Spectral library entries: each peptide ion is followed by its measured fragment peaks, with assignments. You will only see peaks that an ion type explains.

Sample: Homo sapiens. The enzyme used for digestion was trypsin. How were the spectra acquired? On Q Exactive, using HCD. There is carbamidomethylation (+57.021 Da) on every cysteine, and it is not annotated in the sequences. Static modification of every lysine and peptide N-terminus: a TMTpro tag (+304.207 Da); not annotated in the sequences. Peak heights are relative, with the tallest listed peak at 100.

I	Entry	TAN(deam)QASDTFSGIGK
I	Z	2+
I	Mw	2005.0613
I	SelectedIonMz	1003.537
peak_mz,I(rel),ion
120.08,4,imm F
216.10,3,internal-N(deam)Q-CO
244.09,4,internal-N(deam)Q
305.21,32,cleaved tag
315.13,4,internal-AN(deam)Q
378.27,10,a1+
406.26,49,b1+
449.31,8,a2+
451.32,26,y1+
459.29,6,b2-H2O+
477.30,33,b2+
508.34,71,y2+
574.31,3,b3-H2O+
592.33,100,b3+
621.43,12,y3+
678.45,26,y4+
692.39,5,a4+
720.38,28,b4+
763.43,3,a5+
765.48,23,y5+
791.42,12,b5+
878.45,4,b6+
912.55,12,y6+
993.48,18,b7+
1013.59,13,y7+
1076.52,3,b8-H2O+
1094.53,7,b8+
1128.63,4,y8+
1213.60,3,a9+
1215.66,6,y9+
1241.60,5,b9+
1286.69,7,y10+
1328.63,3,b10+
1385.65,5,b11+
1396.74,3,y11-H2O+
1397.73,6,y11-NH3+
1414.75,10,y11+
1498.73,3,b12+
1529.77,4,y12+
Confidence: 0.99

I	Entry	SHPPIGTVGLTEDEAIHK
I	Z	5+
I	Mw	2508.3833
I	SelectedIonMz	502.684
peak_mz,I(rel),ion
102.06,10,imm E
110.07,44,imm H
201.09,6,internal-EA
203.10,12,internal-TE-CO
227.07,5,internal-ED-H2O
231.10,7,internal-TE
245.08,18,internal-ED
265.16,12,b2++
294.69,39,y2++
305.21,13,cleaved tag
308.20,6,internal-PPI
313.68,14,b3++
316.11,15,internal-DEA
328.11,4,internal-TED-H2O
346.12,7,internal-TED
351.23,6,y3++
356.11,6,internal-EDE-H2O
362.21,5,b4++
365.22,6,internal-PPIG
374.12,5,internal-EDE
386.75,5,y4++
392.25,25,b1+
418.75,14,b5++
445.16,4,internal-EDEA
447.26,14,b6++
451.32,55,y1+
466.27,5,internal-PPIGT
488.78,57,b7-H2O++
497.79,9,b7++
508.79,10,y6++
511.29,14,b2-H2O+
529.30,100,b2+
538.31,6,b8-H2O++
566.82,6,b9-H2O++
573.31,7,y7++
575.83,22,b9++
588.38,50,y2+
623.83,9,y8++
701.46,7,y3+
Confidence: 0.99

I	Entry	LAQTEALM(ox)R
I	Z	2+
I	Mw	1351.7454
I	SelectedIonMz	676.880
peak_mz,I(rel),ion
102.06,6,imm E
112.09,7,imm R-NH3
158.09,9,y1-NH3+
175.12,38,y1+
258.16,8,y2-CH4SO+
302.13,6,internal-TEA
305.13,3,y2-NH3+
305.21,13,cleaved tag
371.24,4,y3-CH4SO+
390.30,14,a1+
418.30,28,b1+
442.28,30,y4-CH4SO+
489.34,17,b2+
571.32,5,y5-CH4SO+
617.39,18,b3+
644.88,100,p-CH4SO++
672.37,7,y6-CH4SO+
700.43,5,b4-H2O+
718.44,9,b4+
800.43,6,y7-CH4SO+
819.49,6,a5+
847.48,20,b5+
871.46,26,y8-CH4SO+
918.52,25,b6+
1003.61,4,a7+
1031.61,7,b7+
1160.63,5,b8-H2O+
1161.63,5,b8-H2O+ isotope
Confidence: 0.99

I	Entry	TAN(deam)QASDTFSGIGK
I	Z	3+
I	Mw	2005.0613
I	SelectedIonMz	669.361
peak_mz,I(rel),ion
101.07,3,imm Q
120.08,62,imm F
159.08,5,internal-AS
189.09,3,internal-DT-CO
199.07,8,internal-DT-H2O
203.07,3,internal-SD
216.10,3,internal-N(deam)Q-CO
217.08,11,internal-DT
217.10,4,internal-FS-H2O
221.13,8,internal-TF-CO
235.11,4,internal-FS
244.09,10,internal-N(deam)Q
249.12,3,internal-TF
286.10,15,internal-SDT-H2O
304.11,7,internal-SDT
305.21,10,cleaved tag
315.13,3,internal-AN(deam)Q
406.26,25,b1+
449.31,3,a2+
451.32,21,y1+
459.29,4,b2-H2O+
477.30,43,b2+
508.34,100,y2+
592.33,41,b3+
621.43,12,y3+
678.45,21,y4+
692.39,5,a4+
720.38,51,b4+
763.43,4,a5+
765.48,19,y5+
791.42,27,b5+
860.44,3,b6-H2O+
878.45,8,b6+
912.55,3,y6+
993.48,15,b7+
1076.52,11,b8-H2O+
1094.53,6,b8+
Confidence: 0.99